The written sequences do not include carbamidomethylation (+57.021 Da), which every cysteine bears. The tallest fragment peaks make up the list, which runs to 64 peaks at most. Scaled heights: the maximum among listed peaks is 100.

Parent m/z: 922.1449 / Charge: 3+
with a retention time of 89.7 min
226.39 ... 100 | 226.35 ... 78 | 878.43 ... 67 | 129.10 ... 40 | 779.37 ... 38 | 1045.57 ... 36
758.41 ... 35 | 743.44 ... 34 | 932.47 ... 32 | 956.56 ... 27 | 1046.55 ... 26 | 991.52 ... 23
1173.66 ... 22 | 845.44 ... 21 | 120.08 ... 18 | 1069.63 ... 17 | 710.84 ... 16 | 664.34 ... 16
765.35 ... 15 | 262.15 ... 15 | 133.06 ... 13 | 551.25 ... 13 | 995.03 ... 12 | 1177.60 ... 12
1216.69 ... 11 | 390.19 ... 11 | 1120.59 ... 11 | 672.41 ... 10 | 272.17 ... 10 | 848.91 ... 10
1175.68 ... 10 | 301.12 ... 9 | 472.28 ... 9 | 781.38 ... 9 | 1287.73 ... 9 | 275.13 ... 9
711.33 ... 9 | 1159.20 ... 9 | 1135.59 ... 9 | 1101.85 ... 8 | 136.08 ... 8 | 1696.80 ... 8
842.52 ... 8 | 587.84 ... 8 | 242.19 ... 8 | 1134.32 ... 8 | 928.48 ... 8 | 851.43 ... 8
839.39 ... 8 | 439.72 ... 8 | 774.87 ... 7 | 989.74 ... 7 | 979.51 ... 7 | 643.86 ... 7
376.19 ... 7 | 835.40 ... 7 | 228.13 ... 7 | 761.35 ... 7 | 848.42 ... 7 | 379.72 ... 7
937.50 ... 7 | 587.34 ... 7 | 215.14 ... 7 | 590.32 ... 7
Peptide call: NFNGNTLDNDIM(ox)LIKLSSPATLNSR 0.90
Mods: oxidation on M12
Molecular formula: C117H194N34O41S
Monoisotopic mass: 2763.3861 Da
Precursor error: +9.7 ppm
Intensity explained: 22%
Bond coverage: 10 of 24
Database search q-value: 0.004
Source protein: Trypsin (P00761)
Organism: Sus scrofa
Neutral mass: 2763.413 Da
Cleavage: one end was not made by the enzyme
Residues whose order the peaks leave open: N1-L7, D8-L13, P19-A20, T21-L22, S24-R25
Peak identities: {"y(10)": 1045.57, "y(7)": 758.41, "y(9)": 932.47, "y(11)": 1173.66, "y(8)": 845.44, "imm(F)": 120.08, "y(2)": 262.15, "y(11)^2 13C": 587.84, "b(15)-H2O^2": 851.43, "y(12)^2": 643.86, "y(3)": 376.19, "b(7)": 761.35, "y(7)^2": 379.72, "y(11)^2": 587.34, "y(5)": 590.32}

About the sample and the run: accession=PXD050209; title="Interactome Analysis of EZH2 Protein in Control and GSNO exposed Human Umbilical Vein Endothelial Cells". Source species: Homo sapiens. Conditions of this sample: strain: HUVEC; material: endothelial cell lysate; extract: EZH2 immunoprecipitate. Digestion was done with trypsin. Fragment spectra were generated by HCD and measured on Orbitrap Exploris 240.